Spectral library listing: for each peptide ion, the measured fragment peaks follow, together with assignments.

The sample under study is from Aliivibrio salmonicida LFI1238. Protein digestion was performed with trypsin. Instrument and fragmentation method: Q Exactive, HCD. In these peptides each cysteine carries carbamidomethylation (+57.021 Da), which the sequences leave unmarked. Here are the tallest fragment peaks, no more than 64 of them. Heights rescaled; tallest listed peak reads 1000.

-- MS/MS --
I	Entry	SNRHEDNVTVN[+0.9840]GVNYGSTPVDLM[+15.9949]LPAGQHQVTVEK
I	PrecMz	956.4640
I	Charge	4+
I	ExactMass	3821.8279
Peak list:
(276.155) 125 [y(2)]
(278.113) 100 [internal-NY]
(312.155) 341 [internal-PVD]
(358.183) 87 [b(3)]
(370.160) 78 [b(6)^2+]
(375.223) 83 [y(3)]
(386.166) 104 [internal-N[+0.9840]GVN]
(398.218) 141
(425.239) 101 [internal-PVDL]
(427.180) 380 [b(7)^2+]
(462.717) 241
(476.272) 222 [y(4)]
(476.715) 333 [b(8)^2+]
(495.243) 89 [b(4)]
(508.277) 78
(509.721) 90
(511.302) 123
(518.234) 898 [b(9)-H2O^2+]
(527.239) 373 [b(9)^2+]
(567.768) 284 [b(10)-H2O^2+]
(572.273) 113 [internal-PVDLM[+15.9949]]
(575.339) 95 [y(5)]
(576.773) 177 [b(10)^2+]
(597.318) 175 [y(11)^2+]
(619.292) 79 [internal-PAGQHQ]
(624.285) 100 [b(5)]
(624.386) 82
(634.286) 135 [b(11)^2+]
(662.797) 227 [b(12)^2+]
(685.357) 90 [internal-PVDLM[+15.9949]L]
(703.396) 75 [y(6)]
(712.330) 97 [b(13)^2+]
(718.363) 112
(739.311) 280 [b(6)]
(760.842) 74 [b(14)-NH3^2+]
(769.351) 187 [b(14)^2+]
(783.920) 78 [y(14)^2+]
(840.458) 115 [y(7)]
(850.885) 87 [b(15)^2+]
(851.385) 109 [b(15)^2+ iso1]
(853.354) 184 [b(7)]
(907.491) 77 [y(17)-CH4SO^2+]
(918.479) 83
(924.426) 145 [a(8)]
(939.493) 308 [y(17)^2+]
(952.422) 302 [b(8)]
(1025.550) 99
(1035.458) 133 [b(9)-H2O]
(1047.522) 95
(1053.464) 147 [b(9)]
(1062.043) 132 [y(20)^2+]
(1096.573) 76 [y(10)]
(1124.543) 132 [a(10)]
(1152.539) 421 [b(10)]
(1184.544) 270
(1193.626) 1000 [y(11)]
(1267.565) 202 [b(11)]
(1306.714) 210 [y(12)]
(1324.589) 111 [b(12)]
(1423.654) 99 [b(13)]
(1453.742) 77 [y(13)]
(1567.834) 77
(1877.979) 71 [y(17)]
(1878.983) 104 [y(17) iso1]
Certainty: 0.99

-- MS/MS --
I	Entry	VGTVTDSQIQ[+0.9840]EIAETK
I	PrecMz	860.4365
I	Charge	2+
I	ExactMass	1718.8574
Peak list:
(120.081) 143
(129.102) 419 [a(2)]
(130.086) 140 [y(1)-NH3]
(147.113) 238 [y(1)]
(155.118) 172
(157.097) 225 [b(2)]
(159.076) 102 [internal-GT]
(159.092) 166
(173.129) 311 [internal-TV-CO]
(175.119) 136
(183.113) 91 [internal-TV-H2O]
(185.165) 101
(187.071) 91
(187.144) 143
(197.129) 84
(201.123) 244 [internal-TV]
(212.139) 227
(213.124) 114
(215.139) 92
(216.098) 86 [internal-SQ]
(217.082) 83 [internal-TD]
(217.133) 92
(219.149) 163
(230.150) 127 [a(3)]
(240.134) 1000 [b(3)-H2O]
(247.144) 270
(248.070) 80
(248.160) 500 [y(2)]
(258.145) 746 [b(3)]
(311.208) 568
(315.130) 90
(323.172) 83
(329.218) 155 [a(4)]
(331.209) 88
(339.203) 298 [b(4)-H2O]
(341.182) 255
(345.213) 81
(357.213) 88 [b(4)]
(359.193) 267 [y(3)-H2O]
(360.228) 162
(377.201) 109 [y(3)]
(422.240) 116
(440.250) 105 [b(5)-H2O]
(448.240) 498 [y(4)]
(482.219) 84
(561.324) 209 [y(5)]
(573.326) 152
(682.297) 151
(690.367) 187 [y(6)]
(795.382) 202
(801.398) 89 [y(7)-H2O]
(819.411) 346 [y(7)]
(828.452) 126
(894.450) 119
(931.491) 116
(932.494) 289 [y(8)]
(1057.518) 99
(1060.546) 106 [y(9)]
(1146.639) 90
(1147.579) 276 [y(10)]
(1228.600) 82
(1247.691) 118
(1262.613) 401 [y(11)]
(1363.661) 614 [y(12)]
Certainty: 0.99

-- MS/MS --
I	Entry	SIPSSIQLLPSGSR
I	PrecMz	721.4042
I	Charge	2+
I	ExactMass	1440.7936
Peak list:
(102.055) 140
(110.072) 164
(120.081) 505
(129.102) 215
(130.086) 105
(136.076) 200
(147.113) 147
(155.081) 230
(157.097) 164
(157.133) 458
(159.076) 122
(173.092) 434
(173.128) 670 [a(2)]
(175.119) 375 [y(1)]
(183.076) 235
(185.092) 276
(185.128) 203
(185.165) 167
(187.071) 177
(200.139) 131
(201.087) 553
(201.123) 219 [b(2)]
(202.082) 224
(213.160) 107
(226.118) 244
(228.134) 126
(229.118) 164
(233.165) 104
(242.150) 124
(254.113) 580 [internal-PSS-H2O]
(272.124) 645 [internal-PSS]
(299.171) 114
(300.155) 193
(315.166) 151
(339.202) 280
(357.213) 206 [a(4)]
(361.183) 112
(367.197) 280 [b(4)-H2O]
(370.136) 153
(385.208) 126 [b(4)]
(386.203) 151
(388.146) 120
(501.230) 117
(503.257) 1000 [y(5)]
(513.266) 150 [internal-PSSIQ]
(546.299) 105
(547.764) 131
(616.341) 458 [y(6)]
(621.346) 251 [y(12)^2+]
(626.351) 124 [internal-PSSIQL]
(639.824) 114
(647.347) 105
(718.384) 183
(729.425) 413 [y(7)]
(833.411) 100
(857.483) 422 [y(8)]
(947.453) 194
(970.567) 110 [y(9)]
(1057.599) 139 [y(10)]
(1094.522) 435
(1144.635) 118 [y(11)]
(1207.607) 171
(1241.686) 132 [y(12)]
(1278.644) 208
Certainty: 0.99